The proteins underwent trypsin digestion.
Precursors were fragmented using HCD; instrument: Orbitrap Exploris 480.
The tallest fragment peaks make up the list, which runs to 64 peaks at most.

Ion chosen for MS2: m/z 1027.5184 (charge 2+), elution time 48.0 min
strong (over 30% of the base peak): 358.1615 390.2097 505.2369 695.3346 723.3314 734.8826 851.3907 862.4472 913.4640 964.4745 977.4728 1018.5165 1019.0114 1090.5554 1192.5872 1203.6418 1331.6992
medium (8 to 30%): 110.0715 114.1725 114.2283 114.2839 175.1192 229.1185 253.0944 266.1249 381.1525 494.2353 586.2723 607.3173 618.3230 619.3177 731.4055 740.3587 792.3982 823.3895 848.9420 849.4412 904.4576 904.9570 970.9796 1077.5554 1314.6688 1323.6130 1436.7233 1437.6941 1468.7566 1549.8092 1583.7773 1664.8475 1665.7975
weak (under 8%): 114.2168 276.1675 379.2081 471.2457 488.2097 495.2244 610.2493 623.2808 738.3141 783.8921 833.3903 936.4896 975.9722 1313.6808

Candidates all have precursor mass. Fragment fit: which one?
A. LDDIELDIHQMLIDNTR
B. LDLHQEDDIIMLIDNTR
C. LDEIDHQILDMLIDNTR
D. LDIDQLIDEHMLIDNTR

C - LDEIDHQILDMLIDNTR. Number of matched b and y ions: 18 for A, 18 for B, 28 for C and 15 for D.

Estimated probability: 99%
Fragment matches:
- imm H, 110.07
- y_1, 175.12
- b_2, 229.12
- internal DH, 253.09
- internal HQ, 266.12
- y_2, 276.17
- b_3, 358.16
- internal HQI, 379.21
- internal DHQ, 381.15
- y_3, 390.21
- b_4, 471.25
- y_4-NH3, 488.21
- internal IDHQ, 494.24
- internal EIDH, 495.22
- y_4, 505.24
- b_5, 586.27
- y_5, 618.32
- a_6, 695.33
- b_6, 723.33
- y_6, 731.41
- y_12 2+, 734.88
- y_13 2+, 792.40
- y_14 2+, 848.94
- y_14 2+ iso1, 849.44
- b_7, 851.39
- y_7, 862.45
- y_15-H2O 2+, 904.46
- y_15-H2O 2+ iso1, 904.96
- y_15 2+, 913.46
- b_8, 964.47
- y_16 2+, 970.98
- y_8, 977.47
- precursor-H2O 2+, 1018.52
- precursor-NH3 2+, 1019.01
- b_9, 1077.56
- y_9, 1090.56
- b_10, 1192.59
- y_10, 1203.64
- y_11-H2O, 1313.68
- y_11-NH3, 1314.67
- y_11, 1331.70
- b_12, 1436.72
- y_12, 1468.76
- y_13, 1583.78